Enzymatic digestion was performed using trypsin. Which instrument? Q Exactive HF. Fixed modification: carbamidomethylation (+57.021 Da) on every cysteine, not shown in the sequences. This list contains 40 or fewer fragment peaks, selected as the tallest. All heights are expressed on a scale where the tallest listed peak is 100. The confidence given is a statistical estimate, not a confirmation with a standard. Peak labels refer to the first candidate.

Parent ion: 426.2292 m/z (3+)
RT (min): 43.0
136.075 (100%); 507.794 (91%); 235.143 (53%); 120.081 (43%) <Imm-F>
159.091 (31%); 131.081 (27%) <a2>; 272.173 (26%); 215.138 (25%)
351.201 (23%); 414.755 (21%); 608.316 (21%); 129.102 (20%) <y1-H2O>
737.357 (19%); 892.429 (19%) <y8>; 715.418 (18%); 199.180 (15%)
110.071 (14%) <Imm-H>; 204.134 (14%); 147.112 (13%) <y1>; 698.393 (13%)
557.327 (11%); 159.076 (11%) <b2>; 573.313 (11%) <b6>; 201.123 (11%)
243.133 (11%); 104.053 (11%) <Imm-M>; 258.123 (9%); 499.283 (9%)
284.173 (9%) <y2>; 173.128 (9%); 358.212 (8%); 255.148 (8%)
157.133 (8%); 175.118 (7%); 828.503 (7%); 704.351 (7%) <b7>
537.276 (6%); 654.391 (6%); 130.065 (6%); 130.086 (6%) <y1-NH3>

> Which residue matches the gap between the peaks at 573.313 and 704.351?
The gap comes to 131.038. The residue that fits is methionine (M), residue mass 131.040.

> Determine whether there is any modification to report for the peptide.
No, there is none to report.

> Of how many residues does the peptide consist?
Its length is 12 residues.

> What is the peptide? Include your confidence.
SAIISTMFAAHK [near certain, 99%]

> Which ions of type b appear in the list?
b2, b6 and b7.

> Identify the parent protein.
calcium/calmodulin-dependent protein kinase (LOC116292797, A0A6P8HM00, Actinia tenebrosa), residues 307 to 318.